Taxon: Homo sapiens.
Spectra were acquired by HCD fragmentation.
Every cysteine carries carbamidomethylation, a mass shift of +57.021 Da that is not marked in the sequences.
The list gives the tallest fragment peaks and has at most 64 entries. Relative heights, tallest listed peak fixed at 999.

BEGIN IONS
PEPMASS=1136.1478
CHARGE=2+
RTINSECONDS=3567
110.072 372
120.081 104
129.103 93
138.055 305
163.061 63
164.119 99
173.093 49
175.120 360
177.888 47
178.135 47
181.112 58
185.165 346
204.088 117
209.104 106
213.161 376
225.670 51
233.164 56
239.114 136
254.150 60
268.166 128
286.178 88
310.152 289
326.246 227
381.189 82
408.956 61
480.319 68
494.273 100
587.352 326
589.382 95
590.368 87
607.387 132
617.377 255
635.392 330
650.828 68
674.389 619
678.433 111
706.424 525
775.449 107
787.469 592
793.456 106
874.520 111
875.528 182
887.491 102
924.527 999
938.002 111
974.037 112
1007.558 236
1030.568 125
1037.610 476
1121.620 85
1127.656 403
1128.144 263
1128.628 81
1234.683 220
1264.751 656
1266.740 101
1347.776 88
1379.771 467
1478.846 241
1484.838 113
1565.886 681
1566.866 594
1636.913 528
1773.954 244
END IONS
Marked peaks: 175.12 is y1; 587.35 is y5; 674.39 is y6; 787.47 is y7; 924.53 is y8; 1037.61 is y9; 1264.75 is y11; 1379.77 is y12; 1478.85 is y13; 1565.89 is y14; 1636.91 is y15; 1773.95 is y16; 887.49 is y16 2+; 938.00 is y17 2+; 213.16 is b2; 326.25 is b3; 635.39 is b6; 706.42 is b7; 793.46 is b8; 1007.56 is b10; 1121.62 is b11; 1234.68 is b12; 1347.78 is b13; 1484.84 is b14; 480.32 is b5-H2O; 617.38 is b6-H2O; 775.45 is b8-H2O; 874.52 is b9-H2O; 185.17 is a2; 678.43 is a7; 1127.66 is parent-NH3 2+; 173.09 is internal-AT; 209.10 is internal-HA; 239.11 is internal-TH; 268.17 is internal-LAT-H2O; 286.18 is internal-LAT; 310.15 is internal-ATH; 381.19 is internal-ATHA; 110.07 is immonium H
Candidate peptides: {"VILATHASVDNLLHLSGLLER": 0.99}
Organism: Homo sapiens | Neutral mass: 2270.281 Da | Order not fixed by the main ion series: V1-I2, G17-E20